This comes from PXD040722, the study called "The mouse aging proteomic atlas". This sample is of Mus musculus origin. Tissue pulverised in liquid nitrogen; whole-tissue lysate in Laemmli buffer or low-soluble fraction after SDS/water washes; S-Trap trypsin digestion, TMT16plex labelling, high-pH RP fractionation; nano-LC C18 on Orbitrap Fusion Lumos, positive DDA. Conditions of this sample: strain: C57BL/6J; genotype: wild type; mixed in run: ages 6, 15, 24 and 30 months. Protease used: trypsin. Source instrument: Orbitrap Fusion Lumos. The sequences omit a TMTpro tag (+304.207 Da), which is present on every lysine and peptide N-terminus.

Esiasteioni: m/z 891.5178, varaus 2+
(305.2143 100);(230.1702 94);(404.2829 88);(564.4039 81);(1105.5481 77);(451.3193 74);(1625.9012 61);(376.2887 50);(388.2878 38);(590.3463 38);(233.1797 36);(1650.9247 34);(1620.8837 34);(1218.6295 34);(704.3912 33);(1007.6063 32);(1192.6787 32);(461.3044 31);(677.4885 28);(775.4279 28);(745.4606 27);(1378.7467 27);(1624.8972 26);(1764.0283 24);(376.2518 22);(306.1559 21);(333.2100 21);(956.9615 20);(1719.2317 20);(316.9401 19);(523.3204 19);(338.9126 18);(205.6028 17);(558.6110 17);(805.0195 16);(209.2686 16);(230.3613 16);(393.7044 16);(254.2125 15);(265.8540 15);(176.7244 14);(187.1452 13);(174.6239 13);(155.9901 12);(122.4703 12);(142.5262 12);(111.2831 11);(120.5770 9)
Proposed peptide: VGENADSQIKL - 99%
PTMs: only the fixed ones | Chemical formula: C65[13C]14H134N16[15N]4O25 | Calculated monoisotopic mass: 1781.0180 Da | Precursor error: +1.7 ppm | Matched intensity: 47% | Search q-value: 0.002 | Precursor neutral mass: 1781.021 Da | Cleavage: one end was not made by the enzyme | Stretches of unproven order: D6-Q8
Annotated peaks:
| m/z | ion |
|---|---|
| 564.4039 | y2 |
| 677.4885 | y3 |
| 1007.6063 | y6 |
| 1192.6787 | y8 |
| 1378.7467 | y10 |
| 404.2829 | b1 |
| 461.3044 | b2 |
| 590.3463 | b3 |
| 704.3912 | b4 |
| 775.4279 | b5 |
| 1105.5481 | b8 |
| 1218.6295 | b9 |
| 1650.9247 | b10 |
| 376.2887 | a1 |
| 305.2143 | cleaved tag |